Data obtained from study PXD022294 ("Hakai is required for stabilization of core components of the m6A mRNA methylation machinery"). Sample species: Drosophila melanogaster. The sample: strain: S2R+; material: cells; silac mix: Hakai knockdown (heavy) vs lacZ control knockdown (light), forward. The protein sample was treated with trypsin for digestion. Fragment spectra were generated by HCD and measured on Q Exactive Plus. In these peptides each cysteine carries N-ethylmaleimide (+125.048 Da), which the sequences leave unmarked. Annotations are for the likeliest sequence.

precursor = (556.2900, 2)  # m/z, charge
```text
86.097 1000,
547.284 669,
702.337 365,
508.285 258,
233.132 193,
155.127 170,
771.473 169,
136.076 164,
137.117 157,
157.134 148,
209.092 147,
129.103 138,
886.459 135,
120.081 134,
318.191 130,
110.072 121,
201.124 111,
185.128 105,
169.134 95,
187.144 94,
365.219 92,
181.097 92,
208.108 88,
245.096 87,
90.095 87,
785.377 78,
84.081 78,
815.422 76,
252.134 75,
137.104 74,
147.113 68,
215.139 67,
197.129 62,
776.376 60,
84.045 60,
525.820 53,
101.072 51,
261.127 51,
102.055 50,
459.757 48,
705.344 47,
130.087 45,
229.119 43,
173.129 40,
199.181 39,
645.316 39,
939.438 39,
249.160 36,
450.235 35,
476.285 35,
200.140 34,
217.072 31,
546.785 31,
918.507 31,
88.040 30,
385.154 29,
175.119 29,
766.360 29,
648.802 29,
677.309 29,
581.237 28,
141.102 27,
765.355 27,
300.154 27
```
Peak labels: y1 at 155.127, y2 at 318.191, y4 at 645.316, y5 at 702.337, y6 at 815.422, y7 at 886.459, y1-H2O at 137.117, b2-H2O at 208.108, b2-NH3 at 209.092, b5-NH3 at 450.235, b6-H2O at 677.309, b7-H2O at 776.376, b8-H2O at 939.438, a1 at 101.072, prec-H2O++ at 547.284, AL-CO internal at 157.134, AL internal at 185.128, GCV internal at 385.154, imm Q-NH3 at 84.045, imm L/I at 86.097, imm Y at 136.076
ID: QPALGCVYK(+8)
Posterior probability: 0.99
Also possible: none
Modified residues: a heavy SILAC label on K9
Theoretical neutral mass: 1110.5623 Da
Precursor error: +2.8 ppm
Bond coverage: 6 of 8
Organism: Drosophila melanogaster
Measured neutral mass: 1110.565 Da